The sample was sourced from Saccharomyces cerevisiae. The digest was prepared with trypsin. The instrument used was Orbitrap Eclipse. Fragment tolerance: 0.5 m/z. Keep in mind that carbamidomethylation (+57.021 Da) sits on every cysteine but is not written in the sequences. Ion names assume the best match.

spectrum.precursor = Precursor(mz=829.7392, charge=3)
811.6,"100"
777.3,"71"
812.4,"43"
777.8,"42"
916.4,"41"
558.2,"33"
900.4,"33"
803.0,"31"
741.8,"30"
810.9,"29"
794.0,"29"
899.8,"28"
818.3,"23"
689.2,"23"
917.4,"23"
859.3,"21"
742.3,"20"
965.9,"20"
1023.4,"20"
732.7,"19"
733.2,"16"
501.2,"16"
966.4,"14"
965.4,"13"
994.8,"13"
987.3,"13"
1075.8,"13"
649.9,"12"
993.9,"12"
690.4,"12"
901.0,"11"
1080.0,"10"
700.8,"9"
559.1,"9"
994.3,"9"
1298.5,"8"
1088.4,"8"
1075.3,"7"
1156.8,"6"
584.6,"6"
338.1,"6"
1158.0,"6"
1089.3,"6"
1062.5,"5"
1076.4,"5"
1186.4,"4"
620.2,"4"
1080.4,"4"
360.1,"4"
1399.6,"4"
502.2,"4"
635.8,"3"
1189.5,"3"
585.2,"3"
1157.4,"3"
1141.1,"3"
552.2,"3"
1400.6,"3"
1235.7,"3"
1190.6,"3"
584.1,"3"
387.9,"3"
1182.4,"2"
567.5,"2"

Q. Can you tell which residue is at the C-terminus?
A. Arginine, symbol R.

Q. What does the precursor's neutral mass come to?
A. The neutral mass is 2486.196 Da, from (m/z − 1.00728) × 3.

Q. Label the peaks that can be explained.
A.
338.1	y2 +YR
501.2	y3 +Y
558.2	y4 +G
689.2	y5 +M
859.3	y7 +GL
916.4	y8 +G
987.3	y9 +A
1088.4	y10 +T
1189.5	y11 +T
1298.5	b11
649.9	b11 2+
1399.6	b12 +T
700.8	b12 2+
900.4	b17 2+
965.9	b18 2+ +M
993.9	b19 2+ +G
1075.8	b20 2+ +Y
741.8	b13-H2O 2+
777.3	b14-H2O 2+
502.2	y3 isotope
559.1	y4 isotope
690.4	y5 isotope
917.4	y8 isotope
1089.3	y10 isotope
1190.6	y11 isotope
1400.6	b12 isotope

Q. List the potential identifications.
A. (ac)-MEHPAYTLSLLTTAGGLMGYYR - 99%

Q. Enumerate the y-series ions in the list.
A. y2, y3, y4, y5, y7, y8, y9, y10 and y11.

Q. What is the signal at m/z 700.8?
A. m/z 700.8, ion b12 2+, the first 12 residues (MEHPAYTLSLLT), charge 2+.

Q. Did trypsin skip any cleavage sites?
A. No missed cleavages.